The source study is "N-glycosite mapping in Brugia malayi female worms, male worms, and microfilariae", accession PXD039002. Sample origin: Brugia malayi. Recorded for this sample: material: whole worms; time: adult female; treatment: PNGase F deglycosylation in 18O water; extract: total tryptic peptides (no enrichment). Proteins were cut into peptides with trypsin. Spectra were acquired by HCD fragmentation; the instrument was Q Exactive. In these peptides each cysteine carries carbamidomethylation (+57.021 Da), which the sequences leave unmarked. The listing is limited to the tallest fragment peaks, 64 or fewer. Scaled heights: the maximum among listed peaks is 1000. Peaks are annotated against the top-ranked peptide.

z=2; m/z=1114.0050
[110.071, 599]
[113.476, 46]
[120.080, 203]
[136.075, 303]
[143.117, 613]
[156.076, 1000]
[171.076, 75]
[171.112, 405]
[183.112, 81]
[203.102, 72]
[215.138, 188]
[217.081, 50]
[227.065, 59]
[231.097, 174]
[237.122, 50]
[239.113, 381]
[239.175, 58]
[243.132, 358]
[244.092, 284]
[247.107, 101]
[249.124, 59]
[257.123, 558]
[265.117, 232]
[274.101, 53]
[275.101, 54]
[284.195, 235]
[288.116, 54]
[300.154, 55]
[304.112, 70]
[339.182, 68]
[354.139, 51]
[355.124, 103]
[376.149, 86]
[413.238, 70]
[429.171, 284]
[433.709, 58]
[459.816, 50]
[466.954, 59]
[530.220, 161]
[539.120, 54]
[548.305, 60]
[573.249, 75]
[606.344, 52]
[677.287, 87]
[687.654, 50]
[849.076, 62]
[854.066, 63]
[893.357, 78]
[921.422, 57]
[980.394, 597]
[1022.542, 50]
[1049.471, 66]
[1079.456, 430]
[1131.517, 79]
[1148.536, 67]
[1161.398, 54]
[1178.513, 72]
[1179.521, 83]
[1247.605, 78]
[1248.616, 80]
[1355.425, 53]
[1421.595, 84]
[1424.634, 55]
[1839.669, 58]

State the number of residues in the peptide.
20 amino acid residues.

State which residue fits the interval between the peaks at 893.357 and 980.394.
Gap of 87.037 observed, consistent with residue mass 87.032 for serine (S).

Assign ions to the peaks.
156.076 (y1 +H), 257.123 (y2 +T), 429.171 (y4 +GD), 530.220 (y5 +T), 677.287 (y6 +F), 893.357 (y8 +TD), 980.394 (y9 +S), 1079.456 (y10 +V), 1178.513 (y11 +V), 1421.595 (y13 +DQ), 171.112 (b2 +GI), 284.195 (b3 +L), 413.238 (b4 +E), 921.422 (b8), 1049.471 (b9 +Q), 1148.536 (b10 +V), 1247.605 (b11 +V), 239.113 (y2-H2O), 354.139 (y3-H2O), 1131.517 (b10-NH3), 143.117 (a2), 203.102 (int TE-CO), 215.138 (int LE-CO), 217.081 (int TD), 231.097 (int TE), 237.122 (int YT-CO), 243.132 (int LE), 244.092 (int DQ), 247.107 (int YT-H2O), 249.124 (int FT), 265.117 (int YT), 274.101 (int TGD), 304.112 (int STD), 110.071 (immonium H), 120.080 (immonium F), 136.075 (immonium Y), 1179.521 (y11 iso1), 1248.616 (b11 iso1)

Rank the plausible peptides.
GILEYTEDQVVSTDFTGDTH
Probability correct: 0.99
Also possible: n/a

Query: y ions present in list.
y1, y2, y4, y5, y6, y8, y9, y10, y11 and y13.

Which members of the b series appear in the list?
b2, b3, b4, b8, b9, b10 and b11.

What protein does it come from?
Glyceraldehyde-3-phosphate dehydrogenase (G3PD, P48812), residues 277 to 296 (shared; other genes: 1).

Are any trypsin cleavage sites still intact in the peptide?
No missed sites.